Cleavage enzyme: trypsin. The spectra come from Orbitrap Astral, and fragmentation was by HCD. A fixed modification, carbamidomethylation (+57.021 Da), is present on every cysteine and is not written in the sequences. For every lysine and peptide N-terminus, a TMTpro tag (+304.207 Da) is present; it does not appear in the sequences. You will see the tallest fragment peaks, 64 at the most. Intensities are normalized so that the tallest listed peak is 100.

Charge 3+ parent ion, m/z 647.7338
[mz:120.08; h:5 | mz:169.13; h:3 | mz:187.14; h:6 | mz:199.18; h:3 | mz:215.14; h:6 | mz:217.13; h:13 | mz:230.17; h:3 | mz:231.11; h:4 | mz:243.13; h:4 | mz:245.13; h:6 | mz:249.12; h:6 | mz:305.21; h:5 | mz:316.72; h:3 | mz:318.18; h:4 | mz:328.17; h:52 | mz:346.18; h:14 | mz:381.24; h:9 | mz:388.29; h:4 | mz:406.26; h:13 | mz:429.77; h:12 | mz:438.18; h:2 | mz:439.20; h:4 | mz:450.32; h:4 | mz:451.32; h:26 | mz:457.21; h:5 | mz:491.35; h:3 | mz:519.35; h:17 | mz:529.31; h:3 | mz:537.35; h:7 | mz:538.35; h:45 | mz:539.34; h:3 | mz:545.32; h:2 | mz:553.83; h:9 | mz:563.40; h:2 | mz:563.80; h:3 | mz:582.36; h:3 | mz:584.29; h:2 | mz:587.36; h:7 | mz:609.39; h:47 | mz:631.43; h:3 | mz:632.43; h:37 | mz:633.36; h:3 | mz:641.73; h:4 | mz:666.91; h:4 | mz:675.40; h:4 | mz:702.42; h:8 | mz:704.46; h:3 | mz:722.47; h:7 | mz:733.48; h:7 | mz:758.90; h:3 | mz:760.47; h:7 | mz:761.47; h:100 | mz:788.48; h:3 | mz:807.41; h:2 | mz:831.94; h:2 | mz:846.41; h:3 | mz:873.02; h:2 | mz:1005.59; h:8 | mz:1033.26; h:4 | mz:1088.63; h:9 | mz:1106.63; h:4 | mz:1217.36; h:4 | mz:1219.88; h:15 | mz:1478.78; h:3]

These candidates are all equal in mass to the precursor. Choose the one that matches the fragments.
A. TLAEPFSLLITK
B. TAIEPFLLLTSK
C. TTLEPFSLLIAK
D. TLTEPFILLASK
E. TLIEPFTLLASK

Candidate E.

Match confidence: 0.99
Explained peaks: F immonium 120.08, internal TL-CO 187.14, internal TL 215.14, internal PF-CO 217.13, internal FT-H2O 231.11, internal IE 243.13, internal PF 245.13, internal FT 249.12, intact tag 305.21, internal PFT-H2O 328.17, internal PFT 346.18, b1 406.26, y1 451.32, a2 491.35, b2 519.35, y2 538.35, y3 609.39, b3 632.43, precursor-H2O³⁺ 641.73, y4-H2O 704.46, y4 722.47, a4 733.48, b4 761.47, b6 1005.59, b7-H2O 1088.63, b7 1106.63